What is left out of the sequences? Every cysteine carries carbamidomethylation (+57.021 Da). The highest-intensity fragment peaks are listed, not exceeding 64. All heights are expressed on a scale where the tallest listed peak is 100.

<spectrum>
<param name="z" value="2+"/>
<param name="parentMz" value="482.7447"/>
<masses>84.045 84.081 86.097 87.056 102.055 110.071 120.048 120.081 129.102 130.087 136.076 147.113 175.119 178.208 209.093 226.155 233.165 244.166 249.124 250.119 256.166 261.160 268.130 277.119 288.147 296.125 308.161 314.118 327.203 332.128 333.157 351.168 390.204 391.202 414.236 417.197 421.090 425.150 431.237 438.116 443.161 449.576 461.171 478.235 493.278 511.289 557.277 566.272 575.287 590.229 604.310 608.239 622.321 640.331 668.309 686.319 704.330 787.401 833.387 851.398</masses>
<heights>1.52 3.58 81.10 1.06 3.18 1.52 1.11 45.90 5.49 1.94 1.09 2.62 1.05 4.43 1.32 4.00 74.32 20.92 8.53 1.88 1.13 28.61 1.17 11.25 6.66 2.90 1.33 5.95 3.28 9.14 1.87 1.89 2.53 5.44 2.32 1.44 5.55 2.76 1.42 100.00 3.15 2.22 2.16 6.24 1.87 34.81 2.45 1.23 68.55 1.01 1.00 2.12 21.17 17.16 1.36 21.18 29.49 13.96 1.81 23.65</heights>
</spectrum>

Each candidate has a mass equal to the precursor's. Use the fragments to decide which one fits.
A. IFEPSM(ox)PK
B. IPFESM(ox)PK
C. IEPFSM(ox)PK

A: IFEPSM(ox)PK. Matching b and y ions: 10 for A, 5 for B and 5 for C.

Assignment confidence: 99%
Peak identities: y1 (147.113), y2 (244.166), y3 (391.202), y4 (478.235), y5 (575.287), y5^2+ (288.147), y6 (704.330), y7 (851.398), b2 (261.160), b3 (390.204), y1-H2O (129.102), y1-NH3 (130.087), y2-H2O (226.155), y3-CH4SO (327.203), y4-CH4SO (414.236), y5-CH4SO (511.289), y5-H2O (557.277), y6-CH4SO (640.331), y6-H2O (686.319), y7-CH4SO (787.401), y7-H2O (833.387), y7-H2O^2+ (417.197), a2 (233.165), internal FE-CO (249.124), internal FE (277.119), internal PSM(ox)-H2O (314.118), internal PSM(ox) (332.128), internal EPSM(ox) (461.171), immonium E-H2O (84.045), immonium K-NH3 (84.081), immonium L/I (86.097), immonium E (102.055), immonium F (120.081)